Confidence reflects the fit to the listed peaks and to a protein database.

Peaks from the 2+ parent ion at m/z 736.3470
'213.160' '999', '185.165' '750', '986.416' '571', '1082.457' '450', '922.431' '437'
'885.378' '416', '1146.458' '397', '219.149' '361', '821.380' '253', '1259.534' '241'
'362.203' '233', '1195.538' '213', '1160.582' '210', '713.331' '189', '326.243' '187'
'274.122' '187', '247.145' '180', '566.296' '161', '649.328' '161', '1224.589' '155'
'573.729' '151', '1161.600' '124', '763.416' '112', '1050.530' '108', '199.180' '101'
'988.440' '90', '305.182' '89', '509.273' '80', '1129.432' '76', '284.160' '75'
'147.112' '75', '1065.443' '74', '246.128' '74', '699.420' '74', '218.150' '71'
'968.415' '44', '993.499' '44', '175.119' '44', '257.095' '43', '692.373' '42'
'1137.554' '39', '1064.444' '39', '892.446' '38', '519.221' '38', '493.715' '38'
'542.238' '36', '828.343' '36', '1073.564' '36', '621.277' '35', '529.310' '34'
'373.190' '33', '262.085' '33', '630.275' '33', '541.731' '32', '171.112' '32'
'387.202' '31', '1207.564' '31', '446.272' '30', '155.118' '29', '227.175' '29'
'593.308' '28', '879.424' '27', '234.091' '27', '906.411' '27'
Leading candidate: VLLC[Carbamidomethyl]TGDM[Oxidation]GFGSAK
Match probability: 0.99
Mods: carbamidomethylation on C4 and oxidation on M8
Elemental formula: C62H102N16O21S2
Monoisotopic mass: 1470.6847 Da
Explained intensity: 75%
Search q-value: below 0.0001
From protein: Serine--tRNA ligase (serS, Q6MRK1)
Protein positions: 327-340
Organism: Bdellovibrio bacteriovorus
Observed mass: 1470.679 Da
Order not fixed by the main ion series: V1-L2
Peaks accounted for:
147.112  y1
185.165  a2
199.180  int(LL-CO)
213.160  b2
218.150  y2
227.175  int(LL)
234.091  int(C[Carbamidomethyl]T-CO)
246.128  int(LC[Carbamidomethyl]-CO)
262.085  int(C[Carbamidomethyl]T)
274.122  int(LC[Carbamidomethyl])
305.182  y3
326.243  b3
362.203  y4
493.715  y10++
509.273  y5
541.731  y11-CH4SO++
566.296  y6
573.729  y11++
621.277  y12-H2O++
630.275  y12++
649.328  y7-CH4SO
713.331  y7
821.380  y9-CH4SO
828.343  y8
885.378  y9
906.411  b8
922.431  y10-CH4SO
968.415  y10-H2O
986.416  y10
1082.457  y11-CH4SO
1129.432  y11-NH3
1146.458  y11
1195.538  y12-CH4SO
1259.534  y12
Further peaks fit a co-eluting peptide: FVSSGTEAVM[Oxidation]SALR [z=2] - y1 175.119, b2 247.145, y4 446.272, y5 593.308, y6 692.373, y7 763.416, y9 993.499, y10 1050.530, y11 1137.554, y12 1224.589

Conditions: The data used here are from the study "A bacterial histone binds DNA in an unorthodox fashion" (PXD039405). Sample conditions: organism: Bdellovibrio bacteriovorus; material: cells; extract: whole cell extract; method: Q Exactive, HCD, 120 min gradient. Digestion was done with trypsin. The fragments were produced by HCD.